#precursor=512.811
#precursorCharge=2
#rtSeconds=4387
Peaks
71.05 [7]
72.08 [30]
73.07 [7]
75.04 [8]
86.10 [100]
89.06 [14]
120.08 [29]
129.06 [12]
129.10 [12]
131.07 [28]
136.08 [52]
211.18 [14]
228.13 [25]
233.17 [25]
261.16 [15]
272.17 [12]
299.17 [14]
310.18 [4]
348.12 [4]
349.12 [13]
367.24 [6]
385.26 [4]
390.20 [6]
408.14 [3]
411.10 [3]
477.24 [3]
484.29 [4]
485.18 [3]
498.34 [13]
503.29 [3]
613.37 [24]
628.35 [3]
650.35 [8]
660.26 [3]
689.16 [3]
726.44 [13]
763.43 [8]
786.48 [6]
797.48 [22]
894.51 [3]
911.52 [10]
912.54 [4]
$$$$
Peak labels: 272.17 y2+ +PR | 385.26 y3+ +I | 498.34 y4+ +L | 613.37 y5+ +D | 726.44 y6+ +L | 797.48 y7+ +A | 911.52 y8+ +N | 228.13 b2+ +IN | 299.17 b3+ +A | 894.51 y8-NH3+ | 86.10 imm. L/I
Match: INALDLIPR
Certainty: near certain, 99%
Mods: none; Formula: C46H81N13O13; Theoretical neutral mass: 1023.6077 Da; Intensity explained: 41%; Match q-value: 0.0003; Species: Plasmodium falciparum

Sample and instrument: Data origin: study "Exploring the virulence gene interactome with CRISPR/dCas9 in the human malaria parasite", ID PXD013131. Sample: Plasmodium falciparum 3D7. The digestion used trypsin. Which instrument and fragmentation? Q Exactive HF-X and HCD.